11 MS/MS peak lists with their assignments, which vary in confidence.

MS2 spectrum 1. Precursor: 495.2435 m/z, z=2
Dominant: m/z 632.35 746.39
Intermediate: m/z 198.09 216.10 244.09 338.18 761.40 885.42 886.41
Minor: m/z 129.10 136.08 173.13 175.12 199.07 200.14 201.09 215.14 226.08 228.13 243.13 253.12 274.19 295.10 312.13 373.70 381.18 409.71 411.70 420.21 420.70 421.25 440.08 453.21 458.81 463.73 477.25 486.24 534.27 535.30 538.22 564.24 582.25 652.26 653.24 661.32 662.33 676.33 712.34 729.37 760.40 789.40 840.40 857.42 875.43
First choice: NT(fo)NPNFVR (probable, 90%)
Matched peaks:
* 175.12 = y1
* 216.10 = a2
* 226.08 = b2-H2O
* 244.09 = b2
* 274.19 = y2
* 373.70 = y6++
* 421.25 = y3
* 486.24 = parent-H2O++
* 535.30 = y4
* 632.35 = y5
* 729.37 = y6-NH3
* 746.39 = y6
* 857.42 = y7-H2O
* 875.43 = y7

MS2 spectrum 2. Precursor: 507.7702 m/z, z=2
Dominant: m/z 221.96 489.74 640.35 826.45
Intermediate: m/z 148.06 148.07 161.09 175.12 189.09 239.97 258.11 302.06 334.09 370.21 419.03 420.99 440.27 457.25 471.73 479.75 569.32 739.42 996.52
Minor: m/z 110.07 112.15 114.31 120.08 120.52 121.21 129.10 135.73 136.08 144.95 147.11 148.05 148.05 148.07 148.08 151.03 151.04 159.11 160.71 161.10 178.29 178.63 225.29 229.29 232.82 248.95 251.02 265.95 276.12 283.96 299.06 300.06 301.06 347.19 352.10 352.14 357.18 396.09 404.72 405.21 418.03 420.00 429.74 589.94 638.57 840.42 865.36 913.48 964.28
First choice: TSSVAEHKR (secure, 99%)
Matched peaks:
* 110.07 = imm. H
* 161.09 = a2
* 175.12 = y1
* 189.09 = b2
* 258.11 = b3-H2O
* 276.12 = b3
* 357.18 = b4-H2O
* 370.21 = y6++
* 404.72 = y7-H2O++
* 440.27 = y3
* 457.25 = y8++
* 569.32 = y4
* 640.35 = y5
* 739.42 = y6
* 826.45 = y7
* 840.42 = b8
* 913.48 = y8

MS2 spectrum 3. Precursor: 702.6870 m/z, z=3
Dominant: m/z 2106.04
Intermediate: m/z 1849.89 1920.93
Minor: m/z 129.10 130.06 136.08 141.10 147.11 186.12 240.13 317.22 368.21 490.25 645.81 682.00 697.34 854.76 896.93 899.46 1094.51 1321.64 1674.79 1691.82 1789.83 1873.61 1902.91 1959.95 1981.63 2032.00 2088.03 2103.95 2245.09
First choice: (cam)-KAGTQIENIDEDFRDGLK (favoured, 80%); K(cam)AGTQIENIDEDFRDGLK (outside chance, 10%)
The doubt is over which residue is modified.
Matched peaks (best match):
* 129.10 = y1-H2O
* 147.11 = y1
* 186.12 = b1
* 240.13 = b2-NH3
* 317.22 = y3
* 368.21 = y6++
* 490.25 = y8++
* 896.93 = y15++
* 899.46 = b8
* 1094.51 = y9
* 1321.64 = y11
* 1674.79 = b14
* 1691.82 = y14
* 1789.83 = b15
* 1849.89 = y16
* 1902.91 = y17-H2O
* 1920.93 = y17
* 1959.95 = b17
* 2106.04 = parent

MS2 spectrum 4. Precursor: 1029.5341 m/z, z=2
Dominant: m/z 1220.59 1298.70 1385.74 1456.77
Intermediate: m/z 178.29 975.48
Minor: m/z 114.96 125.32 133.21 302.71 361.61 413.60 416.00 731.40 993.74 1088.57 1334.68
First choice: STWNLASPLLSVNVDGTQR (probable, 90%)
Matched peaks:
* 975.48 = y9
* 1088.57 = y10
* 1298.70 = y12
* 1385.74 = y13
* 1456.77 = y14

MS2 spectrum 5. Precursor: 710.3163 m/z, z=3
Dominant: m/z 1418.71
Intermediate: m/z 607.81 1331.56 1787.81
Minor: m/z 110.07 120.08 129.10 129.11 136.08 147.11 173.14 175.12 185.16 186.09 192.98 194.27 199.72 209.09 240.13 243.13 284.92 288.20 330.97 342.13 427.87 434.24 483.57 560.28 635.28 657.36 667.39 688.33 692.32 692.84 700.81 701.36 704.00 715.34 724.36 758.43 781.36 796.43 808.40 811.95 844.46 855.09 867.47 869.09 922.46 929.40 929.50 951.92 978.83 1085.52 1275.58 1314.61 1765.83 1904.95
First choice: EPDPEDAVGGSGEAEEHLIR and a sodium ion in place of a proton (+21.982 Da), position not fixed by the fragments (uncertain, 40%)
Matched peaks:
* 110.07 = imm. H
* 175.12 = y1
* 209.09 = b2-H2O
* 288.20 = y2
* 342.13 = b3
* 434.24 = y7++
* 667.39 = y5
* 688.33 = y13++
* 715.34 = y14-NH3++
* 781.36 = y15++
* 796.43 = y6
* 867.47 = y7
* 951.92 = y18++
* 1787.81 = y17

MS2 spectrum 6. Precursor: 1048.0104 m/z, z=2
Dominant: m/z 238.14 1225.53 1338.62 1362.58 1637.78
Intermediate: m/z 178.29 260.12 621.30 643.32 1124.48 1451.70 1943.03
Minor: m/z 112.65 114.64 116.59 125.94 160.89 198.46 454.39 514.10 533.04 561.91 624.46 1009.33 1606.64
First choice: no peptide assigned

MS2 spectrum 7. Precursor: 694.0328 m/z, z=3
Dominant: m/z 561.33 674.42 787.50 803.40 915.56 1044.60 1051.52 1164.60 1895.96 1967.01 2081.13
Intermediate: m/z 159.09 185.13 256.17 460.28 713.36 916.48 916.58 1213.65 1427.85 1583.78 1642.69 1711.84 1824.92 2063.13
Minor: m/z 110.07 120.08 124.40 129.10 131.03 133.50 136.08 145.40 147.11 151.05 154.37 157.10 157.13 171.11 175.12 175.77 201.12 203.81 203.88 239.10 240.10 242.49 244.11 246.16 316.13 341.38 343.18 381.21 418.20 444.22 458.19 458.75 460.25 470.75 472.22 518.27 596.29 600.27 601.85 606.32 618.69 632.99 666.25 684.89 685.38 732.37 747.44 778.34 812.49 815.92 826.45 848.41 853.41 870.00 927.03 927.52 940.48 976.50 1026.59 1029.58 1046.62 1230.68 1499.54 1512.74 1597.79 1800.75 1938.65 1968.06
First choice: IAALQAFADQLIAVDHYAK with a sodium ion in place of a proton (+21.982 Da) (unlocalised) (probable, 90%)
Matched peaks:
* 110.07 = imm. H
* 120.08 = imm. F
* 129.10 = y1-H2O
* 136.08 = imm. Y
* 147.11 = y1
* 157.13 = a2
* 185.13 = b2
* 201.12 = y2-NH3
* 256.17 = b3
* 381.21 = y3
* 458.75 = y8++
* 518.27 = y4
* 732.37 = y6
* 803.40 = y7
* 1029.58 = y9
* 1051.52 = b10
* 1164.60 = b11
* 1512.74 = y13
* 1583.78 = y14
* 1711.84 = y15
* 1824.92 = y16
* 1895.96 = y17
* 1967.01 = y18

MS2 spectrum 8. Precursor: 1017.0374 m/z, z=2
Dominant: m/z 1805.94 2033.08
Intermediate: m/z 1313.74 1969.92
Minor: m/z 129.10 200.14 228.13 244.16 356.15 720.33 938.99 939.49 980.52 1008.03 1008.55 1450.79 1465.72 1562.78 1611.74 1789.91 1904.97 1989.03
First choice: QVANSKPPRYEFLW(ox)GPK (outside chance, 25%); KHVTEQEKPEEGLGPNIK (outside chance, 10%)
Matched peaks (best match):
* 129.10 = y1-H2O
* 200.14 = a2
* 228.13 = b2
* 244.16 = y2
* 1008.03 = parent-H2O++
* 1789.91 = b15
* 1805.94 = y15
* 1904.97 = y16

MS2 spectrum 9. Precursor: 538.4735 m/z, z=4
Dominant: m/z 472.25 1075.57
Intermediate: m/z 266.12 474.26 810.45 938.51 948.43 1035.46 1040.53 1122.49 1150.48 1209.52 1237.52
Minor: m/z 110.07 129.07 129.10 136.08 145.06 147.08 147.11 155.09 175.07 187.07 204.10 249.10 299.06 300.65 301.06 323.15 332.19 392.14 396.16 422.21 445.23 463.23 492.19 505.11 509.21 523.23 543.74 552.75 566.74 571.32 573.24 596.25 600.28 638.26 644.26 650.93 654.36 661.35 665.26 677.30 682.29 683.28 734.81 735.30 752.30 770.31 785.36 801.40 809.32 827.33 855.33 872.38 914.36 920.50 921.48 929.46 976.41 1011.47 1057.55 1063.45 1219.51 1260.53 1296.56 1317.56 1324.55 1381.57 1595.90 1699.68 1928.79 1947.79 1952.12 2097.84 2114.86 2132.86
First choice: GEQHGSSSGSSSS(fo)YGQHGSGSR (uncertain, 45%); GEQHGSSSGSSS(fo)SYGQHGSGSR (outside chance, 25%); GEQHGSSSGSS(fo)SSYGQHGSGSR (outside chance, 15%)
The doubt is over which residue is modified.
Matched peaks (best match):
* 110.07 = imm. H
* 136.08 = imm. Y
* 187.07 = b2
* 300.65 = y6++
* 323.15 = internal QHG
* 463.23 = y5
* 509.21 = b5
* 523.23 = y10-H2O++
* 566.74 = y11-H2O++
* 596.25 = b6
* 600.28 = y6
* 665.26 = b7-H2O
* 682.29 = y14-H2O++
* 683.28 = b7
* 734.81 = y15++
* 752.30 = b8-H2O
* 770.31 = b8
* 785.36 = y8
* 809.32 = b9-H2O
* 827.33 = b9
* 914.36 = b10
* 948.43 = y9
* 1063.45 = y10
* 1150.48 = y11
* 1219.51 = y12-H2O
* 1237.52 = y12
* 1324.55 = y13
* 1381.57 = y14
* 1699.68 = y18
* 1947.79 = y20-NH3

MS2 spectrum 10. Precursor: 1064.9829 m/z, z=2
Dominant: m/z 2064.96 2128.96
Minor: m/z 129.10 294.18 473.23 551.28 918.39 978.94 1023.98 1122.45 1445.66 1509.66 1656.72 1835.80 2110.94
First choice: ATSNVFAM(ox)FDQSQIQEFK, carrying a sodium ion in place of a proton (+21.982 Da) at an undetermined site (uncertain, 40%)
Matched peaks:
* 129.10 = y1-H2O
* 294.18 = y2
* 473.23 = b5
* 551.28 = y4
* 978.94 = y16++
* 1122.45 = b10
* 1445.66 = y12-CH4SO
* 1509.66 = y12
* 1656.72 = y13
* 2128.96 = parent

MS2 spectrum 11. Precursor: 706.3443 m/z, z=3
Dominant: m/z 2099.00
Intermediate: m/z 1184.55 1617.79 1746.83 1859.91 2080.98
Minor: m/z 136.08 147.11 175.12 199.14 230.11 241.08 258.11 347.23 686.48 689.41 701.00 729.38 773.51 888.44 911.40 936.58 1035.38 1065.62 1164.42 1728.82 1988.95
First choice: QEIEC(cam)QNQEYSLLLSIK, carrying a sodium ion in place of a proton (+21.982 Da) at an undetermined site (probable, 90%)
Matched peaks:
* 136.08 = imm. Y
* 147.11 = y1
* 230.11 = a2
* 241.08 = b2-NH3
* 258.11 = b2
* 347.23 = y3
* 686.48 = y6
* 729.38 = y12++
* 773.51 = y7
* 936.58 = y8
* 1164.42 = b9-NH3
* 1617.79 = y13
* 1728.82 = y14-H2O
* 1746.83 = y14
* 1859.91 = y15
* 1988.95 = y16

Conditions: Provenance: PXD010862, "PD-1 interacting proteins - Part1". The origin of the sample is Mus musculus. Protein cleavage by trypsin. Analysis was carried out on Orbitrap Fusion Lumos. Charge deconvolution was applied to those fragments whose charge was readable.